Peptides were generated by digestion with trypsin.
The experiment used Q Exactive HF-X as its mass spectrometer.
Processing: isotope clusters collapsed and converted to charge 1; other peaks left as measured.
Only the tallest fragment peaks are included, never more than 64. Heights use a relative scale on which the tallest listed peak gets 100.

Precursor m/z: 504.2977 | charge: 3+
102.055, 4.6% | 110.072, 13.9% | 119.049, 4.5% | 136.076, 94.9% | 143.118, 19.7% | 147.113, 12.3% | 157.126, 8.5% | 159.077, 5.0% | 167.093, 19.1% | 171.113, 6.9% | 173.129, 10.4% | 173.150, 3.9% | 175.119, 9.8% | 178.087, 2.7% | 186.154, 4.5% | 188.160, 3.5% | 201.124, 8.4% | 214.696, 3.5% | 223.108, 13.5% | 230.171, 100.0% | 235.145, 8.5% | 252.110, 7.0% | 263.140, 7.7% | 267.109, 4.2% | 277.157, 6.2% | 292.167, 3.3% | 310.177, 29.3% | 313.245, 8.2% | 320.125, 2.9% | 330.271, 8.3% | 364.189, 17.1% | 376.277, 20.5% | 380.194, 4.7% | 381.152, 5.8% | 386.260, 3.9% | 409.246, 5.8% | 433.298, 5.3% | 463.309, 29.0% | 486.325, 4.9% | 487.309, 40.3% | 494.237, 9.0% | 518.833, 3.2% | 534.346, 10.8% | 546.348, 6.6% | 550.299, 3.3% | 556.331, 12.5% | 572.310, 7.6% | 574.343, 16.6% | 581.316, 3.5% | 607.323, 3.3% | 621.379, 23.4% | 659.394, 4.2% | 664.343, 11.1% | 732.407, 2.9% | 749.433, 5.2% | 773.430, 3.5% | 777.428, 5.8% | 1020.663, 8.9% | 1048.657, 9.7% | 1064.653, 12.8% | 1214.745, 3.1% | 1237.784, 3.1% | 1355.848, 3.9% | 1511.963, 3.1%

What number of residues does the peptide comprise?
Residues: 12.

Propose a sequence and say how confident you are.
AVIEHNLLSASK[+229.1629]
Estimated confidence: 99%
Alternatives: -

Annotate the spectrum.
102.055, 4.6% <Imm-E> | 110.072, 13.9% <Imm-H> | 119.049, 4.5% <?> | 136.076, 94.9% <?> | 143.118, 19.7% <a2+> | 147.113, 12.3% <?> | 157.126, 8.5% <?> | 159.077, 5.0% <?> | 167.093, 19.1% <?> | 171.113, 6.9% <b2+> | 173.129, 10.4% <?> | 173.150, 3.9% <?> | 175.119, 9.8% <?> | 178.087, 2.7% <?> | 186.154, 4.5% <?> | 188.160, 3.5% <?> | 201.124, 8.4% <?> | 214.696, 3.5% <?> | 223.108, 13.5% <?> | 230.171, 100.0% <tag ion> | 235.145, 8.5% <?> | 252.110, 7.0% <?> | 263.140, 7.7% <?> | 267.109, 4.2% <?> | 277.157, 6.2% <?> | 292.167, 3.3% <?> | 310.177, 29.3% <?> | 313.245, 8.2% <?> | 320.125, 2.9% <?> | 330.271, 8.3% <?> | 364.189, 17.1% <?> | 376.277, 20.5% <y1+> | 380.194, 4.7% <?> | 381.152, 5.8% <?> | 386.260, 3.9% <?> | 409.246, 5.8% <?> | 433.298, 5.3% <?> | 463.309, 29.0% <y2+> | 486.325, 4.9% <?> | 487.309, 40.3% <?> | 494.237, 9.0% <?> | 518.833, 3.2% <?> | 534.346, 10.8% <y3+> | 546.348, 6.6% <?> | 550.299, 3.3% <b5+> | 556.331, 12.5% <?> | 572.310, 7.6% <?> | 574.343, 16.6% <?> | 581.316, 3.5% <?> | 607.323, 3.3% <?> | 621.379, 23.4% <y4+> | 659.394, 4.2% <?> | 664.343, 11.1% <b6+> | 732.407, 2.9% <?> | 749.433, 5.2% <a7+> | 773.430, 3.5% <?> | 777.428, 5.8% <b7+> | 1020.663, 8.9% <?> | 1048.657, 9.7% <?> | 1064.653, 12.8% <?> | 1214.745, 3.1% <?> | 1237.784, 3.1% <?> | 1355.848, 3.9% <?> | 1511.963, 3.1% <?>

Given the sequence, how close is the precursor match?
From the calculated m/z, 504.2979, an error of -0.3 ppm follows.

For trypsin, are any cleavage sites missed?
Count: 0.

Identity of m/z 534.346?
For m/z 534.346, the assignment is y3+: the last 3 residues (ASK), charge 1+.